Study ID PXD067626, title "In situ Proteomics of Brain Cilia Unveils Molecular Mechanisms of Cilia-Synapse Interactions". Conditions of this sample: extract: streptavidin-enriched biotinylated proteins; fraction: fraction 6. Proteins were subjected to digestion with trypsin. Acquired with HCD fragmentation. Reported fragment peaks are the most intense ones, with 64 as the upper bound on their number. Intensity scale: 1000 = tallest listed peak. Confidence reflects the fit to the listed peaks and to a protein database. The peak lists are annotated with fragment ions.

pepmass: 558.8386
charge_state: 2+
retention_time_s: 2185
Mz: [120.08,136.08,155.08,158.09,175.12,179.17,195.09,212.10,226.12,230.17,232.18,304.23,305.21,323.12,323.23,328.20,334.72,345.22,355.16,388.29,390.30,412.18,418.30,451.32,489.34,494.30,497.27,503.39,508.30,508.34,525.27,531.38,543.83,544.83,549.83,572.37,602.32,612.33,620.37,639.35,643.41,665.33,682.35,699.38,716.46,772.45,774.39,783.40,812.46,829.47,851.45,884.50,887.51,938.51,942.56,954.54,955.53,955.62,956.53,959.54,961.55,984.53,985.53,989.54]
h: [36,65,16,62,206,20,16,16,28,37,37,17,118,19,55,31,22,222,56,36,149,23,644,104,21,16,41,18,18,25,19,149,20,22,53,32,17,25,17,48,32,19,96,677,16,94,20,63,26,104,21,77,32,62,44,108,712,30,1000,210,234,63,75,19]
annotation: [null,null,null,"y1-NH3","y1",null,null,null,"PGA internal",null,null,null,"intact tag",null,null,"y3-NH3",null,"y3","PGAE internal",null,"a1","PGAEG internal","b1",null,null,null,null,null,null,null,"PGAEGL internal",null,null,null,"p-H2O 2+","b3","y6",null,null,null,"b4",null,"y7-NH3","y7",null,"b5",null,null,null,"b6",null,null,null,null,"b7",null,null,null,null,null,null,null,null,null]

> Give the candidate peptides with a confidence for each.
[+304.2071]-IPGAEGLR, almost certain, 99%

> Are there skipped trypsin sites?
No, none.

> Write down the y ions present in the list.
y1, y3, y6 and y7.

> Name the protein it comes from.
E3 ubiquitin-protein ligase HERC2 (Herc2, Q4U2R1), residues 3634 to 3641; it is shared, with other genes numbering 1.

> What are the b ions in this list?
b1, b3, b4, b5, b6 and b7.